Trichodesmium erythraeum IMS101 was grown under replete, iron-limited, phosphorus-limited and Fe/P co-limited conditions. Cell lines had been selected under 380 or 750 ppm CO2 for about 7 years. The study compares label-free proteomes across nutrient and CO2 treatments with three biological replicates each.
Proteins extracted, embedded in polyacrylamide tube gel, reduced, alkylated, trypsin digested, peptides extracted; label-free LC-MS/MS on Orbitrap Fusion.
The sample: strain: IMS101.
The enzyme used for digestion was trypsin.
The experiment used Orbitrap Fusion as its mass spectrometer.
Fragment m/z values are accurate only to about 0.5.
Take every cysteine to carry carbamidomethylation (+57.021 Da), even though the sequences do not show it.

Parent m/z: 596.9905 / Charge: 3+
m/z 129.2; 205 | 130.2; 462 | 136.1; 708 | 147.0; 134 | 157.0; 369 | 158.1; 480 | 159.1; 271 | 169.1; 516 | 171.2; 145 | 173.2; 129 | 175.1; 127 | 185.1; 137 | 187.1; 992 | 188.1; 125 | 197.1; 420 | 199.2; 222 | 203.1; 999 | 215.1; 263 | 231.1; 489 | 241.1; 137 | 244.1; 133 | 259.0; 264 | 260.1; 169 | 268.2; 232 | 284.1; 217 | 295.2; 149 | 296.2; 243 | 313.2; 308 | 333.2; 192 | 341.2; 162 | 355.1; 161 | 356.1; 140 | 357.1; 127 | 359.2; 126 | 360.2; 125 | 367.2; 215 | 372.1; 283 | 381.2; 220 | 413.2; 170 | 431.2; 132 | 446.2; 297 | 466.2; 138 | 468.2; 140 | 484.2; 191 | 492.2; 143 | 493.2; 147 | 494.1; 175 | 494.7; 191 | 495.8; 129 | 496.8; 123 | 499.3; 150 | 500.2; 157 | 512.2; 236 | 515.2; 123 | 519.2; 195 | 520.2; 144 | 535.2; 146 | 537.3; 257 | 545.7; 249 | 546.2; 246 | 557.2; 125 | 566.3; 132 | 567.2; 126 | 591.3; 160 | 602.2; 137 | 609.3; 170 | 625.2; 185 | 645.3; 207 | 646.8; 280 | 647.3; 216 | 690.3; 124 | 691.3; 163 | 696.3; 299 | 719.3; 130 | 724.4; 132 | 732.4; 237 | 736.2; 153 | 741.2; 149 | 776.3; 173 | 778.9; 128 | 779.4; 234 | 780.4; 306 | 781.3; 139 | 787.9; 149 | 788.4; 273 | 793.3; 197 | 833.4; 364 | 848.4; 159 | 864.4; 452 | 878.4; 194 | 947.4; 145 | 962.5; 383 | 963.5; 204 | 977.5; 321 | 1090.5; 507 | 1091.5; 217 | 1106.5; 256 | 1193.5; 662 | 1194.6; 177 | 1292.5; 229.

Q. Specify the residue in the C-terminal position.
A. That is lysine (K).

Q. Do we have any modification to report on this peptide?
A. Nope.

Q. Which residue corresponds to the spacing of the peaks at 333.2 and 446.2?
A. A residue mass of 113.1, that of leucine or isoleucine (L/I), matches the observed gap of 113.0.

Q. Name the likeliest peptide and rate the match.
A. TIEELIKETSAQLGEK
How sure: 99%
Lower-ranked matches: none

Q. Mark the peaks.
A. y1 (147.0); a2 (187.1); b2-H2O (197.1); b2 (215.1); y2-NH3 (259.0); y3 (333.2); y4 (446.2); y10^2 (545.7); y11^2 (602.2); y6 (645.3); y7 (732.4); y14^2 (788.4); y8 (833.4); y9 (962.5); y9 13C (963.5); y10 (1090.5); y10 13C (1091.5)

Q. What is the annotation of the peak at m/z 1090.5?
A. Ion y10 is the peak at m/z 1090.5: the last 10 residues (KETSAQLGEK), charge 1+.

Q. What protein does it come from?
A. Elongation factor Ts (tsf, Q116Q3), residues 171 to 186.